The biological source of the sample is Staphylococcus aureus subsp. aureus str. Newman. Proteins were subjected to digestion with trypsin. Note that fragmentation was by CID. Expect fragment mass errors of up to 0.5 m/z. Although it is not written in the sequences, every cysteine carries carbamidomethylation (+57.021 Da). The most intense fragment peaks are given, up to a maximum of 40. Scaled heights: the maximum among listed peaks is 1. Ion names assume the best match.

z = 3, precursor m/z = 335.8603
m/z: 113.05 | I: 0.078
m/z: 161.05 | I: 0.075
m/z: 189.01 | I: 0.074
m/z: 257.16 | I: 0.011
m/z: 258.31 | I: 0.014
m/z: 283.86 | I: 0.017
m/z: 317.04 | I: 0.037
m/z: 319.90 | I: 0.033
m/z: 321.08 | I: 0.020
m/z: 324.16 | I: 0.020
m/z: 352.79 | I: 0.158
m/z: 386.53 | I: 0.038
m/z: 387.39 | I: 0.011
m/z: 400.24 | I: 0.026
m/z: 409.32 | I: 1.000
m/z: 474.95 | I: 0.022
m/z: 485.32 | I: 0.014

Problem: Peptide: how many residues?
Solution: The peptide has 9 residues.

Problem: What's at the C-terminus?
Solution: Lysine (K).

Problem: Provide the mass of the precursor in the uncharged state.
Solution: 1004.559 Da, found by subtracting 1.00728 from the m/z and multiplying the difference by 3.

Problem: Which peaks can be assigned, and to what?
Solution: {"161.05": "a2", "189.01": "b2", "317.04": "y8+++", "324.16": "y5++", "352.79": "y6++", "409.32": "y7++", "474.95": "y8++"}

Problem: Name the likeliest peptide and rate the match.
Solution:
* GMIGHLHLK [very high]

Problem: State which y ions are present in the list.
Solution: y5, y6, y7 and y8.

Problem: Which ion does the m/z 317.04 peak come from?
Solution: That peak, m/z 317.04, is y8+++: the last 8 residues (MIGHLHLK), charge 3+.

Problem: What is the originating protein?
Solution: Bleomycin resistance protein (NWMN_2420, A0A0H3KF41), residues 167 to 175.